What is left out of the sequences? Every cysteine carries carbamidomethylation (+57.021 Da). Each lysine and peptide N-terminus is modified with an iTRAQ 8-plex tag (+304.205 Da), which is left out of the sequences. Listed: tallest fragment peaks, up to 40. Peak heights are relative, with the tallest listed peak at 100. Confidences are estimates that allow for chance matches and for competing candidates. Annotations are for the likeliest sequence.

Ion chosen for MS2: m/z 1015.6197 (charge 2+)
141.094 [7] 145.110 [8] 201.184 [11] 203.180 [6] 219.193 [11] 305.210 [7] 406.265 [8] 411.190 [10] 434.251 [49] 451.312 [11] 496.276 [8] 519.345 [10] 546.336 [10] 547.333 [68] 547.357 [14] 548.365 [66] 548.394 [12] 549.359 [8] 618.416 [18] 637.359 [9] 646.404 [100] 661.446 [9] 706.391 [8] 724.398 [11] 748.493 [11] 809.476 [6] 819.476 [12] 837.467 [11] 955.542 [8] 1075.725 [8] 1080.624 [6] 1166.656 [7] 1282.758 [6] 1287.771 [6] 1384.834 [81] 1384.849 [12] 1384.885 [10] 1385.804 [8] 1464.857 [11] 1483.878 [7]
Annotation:
y1: 451.312
y2: 548.365
y3: 661.446
y4: 748.493
y9: 1287.771
y10: 1384.834
y11: 1483.878
b1: 434.251
b2: 547.333
b3: 646.404
b6: 955.542
b9: 1282.758
b11-H2O: 1464.857
a1: 406.265
a2: 519.345
a3: 618.416
intact tag: 305.210
Putative peptide: ELVPPDTLLSLPK
Reliability: high
Competing matches: none
PTMs: only the fixed ones
Elemental formula: C80[13C]14H160N20[15N]2O26
Calculated monoisotopic mass: 2029.2285 Da
Bonds covered: 9 of 12
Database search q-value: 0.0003
Protein: Rho guanine nucleotide exchange factor 1 (Arhgef1, Q61210)
Residues: 399-411
Observed mass: 2029.225 Da
Residues whose order the peaks leave open: P5-D6, T7-L9

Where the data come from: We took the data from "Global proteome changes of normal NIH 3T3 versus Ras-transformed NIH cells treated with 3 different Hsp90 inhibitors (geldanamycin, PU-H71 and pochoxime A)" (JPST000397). The sample under study is from Mus musculus. Sample details: material: cultured fibroblast cells; time: 24 h treatment; medium: DMEM with 10% fetal bovine serum; mixed in run: normal NIH-3T3 and Ras-transformed NIH-3T3 cells treated with vehicle (DMSO), geldanamycin, PU-H71 or pochoxime A. Proteins were cut into peptides with trypsin. Source instrument: TripleTOF 5600.